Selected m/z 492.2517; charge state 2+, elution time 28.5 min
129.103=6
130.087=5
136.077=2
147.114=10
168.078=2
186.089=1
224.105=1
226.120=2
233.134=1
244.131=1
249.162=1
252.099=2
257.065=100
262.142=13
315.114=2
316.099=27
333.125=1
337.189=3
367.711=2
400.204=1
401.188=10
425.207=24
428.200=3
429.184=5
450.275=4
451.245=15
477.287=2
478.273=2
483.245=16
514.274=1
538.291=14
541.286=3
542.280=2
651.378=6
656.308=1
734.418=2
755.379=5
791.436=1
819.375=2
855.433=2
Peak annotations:
- 147.114: y1
- 262.142: y2
- 425.207: y3
- 538.291: y4
- 651.378: y5
- 855.433: y7
- 186.089: b2
- 333.125: b3
- 129.103: y1-H2O
- 130.087: y1-NH3
- 244.131: y2-H2O
- 734.418: y6-CH4SO
- 791.436: y7-CH4SO
- 168.078: b2-H2O
- 315.114: b3-H2O
- 316.099: b3-NH3
- 428.200: b4-H2O
- 429.184: b4-NH3
- 541.286: b5-H2O
- 819.375: b7-H2O
- 483.245: precursor-H2O++
- 136.077: Imm-Y
Possible identities:
1. QGM[Oxidation]IIYDK | almost certain
Formula: C43H70N10O14S; Theoretical neutral mass: 982.4794 Da; Backbone bonds with an ion: 7 of 7; Protein: Zinc finger protein 420 (ZNF420, Q8TAQ5); Position in protein: 109-116; Protein's organism: Homo sapiens; Precursor neutral mass: 982.489 Da; Order taken from the database: none

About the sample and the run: Biological source: Homo sapiens. For digestion, trypsin was used. The technique used to fragment the peptides was HCD.